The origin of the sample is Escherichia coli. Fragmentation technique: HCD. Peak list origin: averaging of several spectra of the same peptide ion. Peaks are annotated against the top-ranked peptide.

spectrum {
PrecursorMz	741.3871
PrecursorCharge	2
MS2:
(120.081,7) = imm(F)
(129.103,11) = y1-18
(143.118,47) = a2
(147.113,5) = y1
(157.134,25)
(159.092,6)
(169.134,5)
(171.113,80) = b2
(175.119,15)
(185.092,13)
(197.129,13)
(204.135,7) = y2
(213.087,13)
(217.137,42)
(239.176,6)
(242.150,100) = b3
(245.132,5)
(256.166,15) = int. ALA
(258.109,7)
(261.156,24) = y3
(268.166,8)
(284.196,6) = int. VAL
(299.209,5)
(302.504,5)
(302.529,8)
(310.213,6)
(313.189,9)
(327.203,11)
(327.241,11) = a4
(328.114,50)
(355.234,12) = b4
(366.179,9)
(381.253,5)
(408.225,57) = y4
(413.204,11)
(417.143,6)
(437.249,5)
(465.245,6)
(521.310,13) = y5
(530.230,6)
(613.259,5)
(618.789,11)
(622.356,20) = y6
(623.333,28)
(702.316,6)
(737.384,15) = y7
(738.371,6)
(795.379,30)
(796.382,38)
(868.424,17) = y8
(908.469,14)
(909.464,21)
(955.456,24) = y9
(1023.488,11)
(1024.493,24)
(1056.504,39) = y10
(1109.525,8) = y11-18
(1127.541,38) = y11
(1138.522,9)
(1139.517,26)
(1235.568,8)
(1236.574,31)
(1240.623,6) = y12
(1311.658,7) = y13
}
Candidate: AVALATSMDTIFGGK (confident)
PTMs: none | Chemical formula: C65H108N16O21S | Matched intensity: 50% | From protein: Propionate--CoA ligase (prpE, P77495) | Residues: 258-272 | Residues the ladder does not order: A1-V2